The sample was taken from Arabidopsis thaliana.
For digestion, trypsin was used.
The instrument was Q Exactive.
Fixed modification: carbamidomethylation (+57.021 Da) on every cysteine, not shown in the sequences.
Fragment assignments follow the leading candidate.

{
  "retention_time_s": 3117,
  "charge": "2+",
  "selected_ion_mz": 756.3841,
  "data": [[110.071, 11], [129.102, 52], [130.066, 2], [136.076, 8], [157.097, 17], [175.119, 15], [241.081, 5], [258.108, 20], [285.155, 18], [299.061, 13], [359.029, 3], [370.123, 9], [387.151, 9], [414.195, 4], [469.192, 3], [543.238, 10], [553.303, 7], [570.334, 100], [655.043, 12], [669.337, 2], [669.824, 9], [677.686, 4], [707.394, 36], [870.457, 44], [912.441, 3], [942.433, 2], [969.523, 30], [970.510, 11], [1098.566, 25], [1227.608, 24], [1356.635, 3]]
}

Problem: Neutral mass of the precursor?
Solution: 1510.754 Da, the result of (m/z minus 1.00728) times 2.

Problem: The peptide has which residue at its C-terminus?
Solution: R = arginine.

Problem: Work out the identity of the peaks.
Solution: 175.119 -> y(1) +R; 570.334 -> y(5); 707.394 -> y(6) +H; 870.457 -> y(7) +Y; 969.523 -> y(8) +V; 1098.566 -> y(9) +E; 1227.608 -> y(10) +E; 157.097 -> b(2) +GV; 285.155 -> b(3) +Q; 414.195 -> b(4) +E; 543.238 -> b(5) +E; 942.433 -> b(8) +VYH; 553.303 -> y(5)-NH3; 669.824 -> y(11)-NH3++; 129.102 -> a(2); 258.108 -> internal QE; 387.151 -> internal QEE; 110.071 -> immonium H; 136.076 -> immonium Y

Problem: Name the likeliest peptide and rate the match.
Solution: GVQEEVYHPNALR, 99%